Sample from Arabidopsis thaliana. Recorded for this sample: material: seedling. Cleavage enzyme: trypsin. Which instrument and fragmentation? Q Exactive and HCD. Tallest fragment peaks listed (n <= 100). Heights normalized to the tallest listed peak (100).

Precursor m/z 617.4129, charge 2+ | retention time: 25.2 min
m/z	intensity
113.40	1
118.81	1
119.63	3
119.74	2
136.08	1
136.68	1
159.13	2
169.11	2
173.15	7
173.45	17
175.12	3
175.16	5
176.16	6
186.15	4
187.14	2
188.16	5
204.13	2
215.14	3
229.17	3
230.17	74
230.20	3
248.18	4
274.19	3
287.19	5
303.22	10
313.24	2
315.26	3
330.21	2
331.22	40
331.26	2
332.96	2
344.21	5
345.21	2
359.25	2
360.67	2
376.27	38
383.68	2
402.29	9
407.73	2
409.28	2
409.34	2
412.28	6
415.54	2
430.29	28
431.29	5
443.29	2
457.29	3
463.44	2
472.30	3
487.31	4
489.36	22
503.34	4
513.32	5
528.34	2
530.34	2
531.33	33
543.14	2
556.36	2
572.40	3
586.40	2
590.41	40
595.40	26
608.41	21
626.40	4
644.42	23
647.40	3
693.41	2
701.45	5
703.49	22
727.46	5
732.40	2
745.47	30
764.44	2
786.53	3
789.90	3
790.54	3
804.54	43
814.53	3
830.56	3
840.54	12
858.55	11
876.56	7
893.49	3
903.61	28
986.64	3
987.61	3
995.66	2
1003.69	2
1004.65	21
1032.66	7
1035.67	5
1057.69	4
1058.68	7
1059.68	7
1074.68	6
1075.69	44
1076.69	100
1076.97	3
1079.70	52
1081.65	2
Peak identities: y1 +K[TMT6plex] (376.27), y2 +L (489.36), y3 +T (590.41), y4 +L (703.49), y5 +T (804.54), y6 +V (903.61), b1 +[TMT6plex]-T (331.22), b2 +V (430.29), b3 +T (531.33), b4 +L (644.42), b5 +T (745.47), b6 +L (858.55), y1-17 (359.25), y3-18 (572.40), y5-18 (786.53), b2-18 (412.28), b3-18 (513.32), b4-18 (626.40), b5-18 (727.46), b6-18 (840.54), a1 (303.22), a2 (402.29), a3 (503.34), a6 (830.56), precursor-18^2 (608.41), internal TL-28 (187.14), internal TL (215.14), whole tag (230.17)
Peptide call: [TMT6plex]-TVTLTLK[TMT6plex]
Probability correct: 0.99
Alternative assignments: none close
Elemental formula: C51[13C]8H106N10[15N]2O15 | Theoretical neutral mass: 1232.8110 Da | Precursor error: +0.2 ppm | Explained intensity: 53% | Cleavages seen: 6 of 6 | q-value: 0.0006 | Measured neutral mass: 1232.811 Da | Residues whose order the peaks leave open: none